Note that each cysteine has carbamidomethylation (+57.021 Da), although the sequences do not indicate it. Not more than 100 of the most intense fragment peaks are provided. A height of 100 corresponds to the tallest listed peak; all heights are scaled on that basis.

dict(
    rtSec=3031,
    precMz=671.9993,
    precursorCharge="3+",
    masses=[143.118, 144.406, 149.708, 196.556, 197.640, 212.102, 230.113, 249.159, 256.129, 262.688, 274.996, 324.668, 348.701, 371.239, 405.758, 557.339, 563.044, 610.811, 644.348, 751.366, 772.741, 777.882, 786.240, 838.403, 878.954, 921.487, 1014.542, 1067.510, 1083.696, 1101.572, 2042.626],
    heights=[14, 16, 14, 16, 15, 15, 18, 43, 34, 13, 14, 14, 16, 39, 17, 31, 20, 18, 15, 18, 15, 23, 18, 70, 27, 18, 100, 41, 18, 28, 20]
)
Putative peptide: VCSITTGGHSPCTVSVPVR, probability 90%
Backbone bonds with an ion: 5 of 18 | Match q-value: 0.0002 | Source protein: Fibronectin type III domain containing 3Ba (FNDC3B, A0A671X7S1) | Residues: 651-669 | Organism: Sparus aurata | Neutral mass: 2012.976 Da | Residues whose order the peaks leave open: V1-I4, T5-H9, P11-V14, S15-V16, P17-R19
Identified fragments:
mz,ion
371.24,y3
557.34,y5
610.81,y11-H2O^2+
777.88,y15^2+
1014.54,y9
1101.57,y10

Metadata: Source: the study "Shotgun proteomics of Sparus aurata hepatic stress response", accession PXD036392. The sample analysed here came from Sparus aurata. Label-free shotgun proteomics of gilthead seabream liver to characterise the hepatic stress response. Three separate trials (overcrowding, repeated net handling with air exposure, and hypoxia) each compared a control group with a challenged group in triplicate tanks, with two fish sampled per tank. Sample conditions: material: liver; trial: net handling; time: 45 days. The protease here was trypsin. Measurements were performed with Q Exactive as the instrument.